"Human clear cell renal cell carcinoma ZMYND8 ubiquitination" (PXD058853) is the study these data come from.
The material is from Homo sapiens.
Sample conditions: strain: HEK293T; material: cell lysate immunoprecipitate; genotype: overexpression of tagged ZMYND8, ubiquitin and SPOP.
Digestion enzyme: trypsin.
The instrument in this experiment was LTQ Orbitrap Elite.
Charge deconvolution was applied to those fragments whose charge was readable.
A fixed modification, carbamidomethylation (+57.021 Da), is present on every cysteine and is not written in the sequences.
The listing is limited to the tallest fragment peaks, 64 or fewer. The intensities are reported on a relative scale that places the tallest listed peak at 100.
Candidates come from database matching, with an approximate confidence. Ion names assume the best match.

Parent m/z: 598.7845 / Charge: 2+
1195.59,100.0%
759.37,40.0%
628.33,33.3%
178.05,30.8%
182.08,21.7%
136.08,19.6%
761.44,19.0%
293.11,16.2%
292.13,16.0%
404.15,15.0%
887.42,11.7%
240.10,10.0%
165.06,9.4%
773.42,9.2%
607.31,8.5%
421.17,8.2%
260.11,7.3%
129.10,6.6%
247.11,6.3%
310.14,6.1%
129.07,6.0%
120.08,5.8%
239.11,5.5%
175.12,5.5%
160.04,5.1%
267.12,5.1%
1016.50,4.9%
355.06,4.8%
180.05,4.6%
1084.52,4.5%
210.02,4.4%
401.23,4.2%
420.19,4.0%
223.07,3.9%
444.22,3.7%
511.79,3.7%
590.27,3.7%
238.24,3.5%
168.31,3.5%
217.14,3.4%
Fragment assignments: y1 = 182.08 | y2 = 310.14 | b5 = 628.33 | b6 = 759.37 | b7 = 887.42 | b7++ = 444.22 | y2-H2O = 292.13 | y2-NH3 = 293.11 | y3-H2O = 420.19 | y3-NH3 = 421.17 | prec-NH3++ = 590.27 | Imm-Y = 136.08
Peptide candidates:
1. KQEELMQQY, 99%
PTMs: none
Molecular formula: C51H81N13O18S
Calculated monoisotopic mass: 1195.5543 Da
Error: +0.1 ppm
Share of listed intensity explained: 38%
Cleavages seen: 4 of 8
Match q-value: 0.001
Protein match: Corepressor interacting with RBPJ 1 (CIR1, Q86X95)
Location: 38-46
Taxon: Homo sapiens
Observed mass: 1195.554 Da
Peptide ends: one end was not made by the enzyme
Stretches of unproven order: K1-L5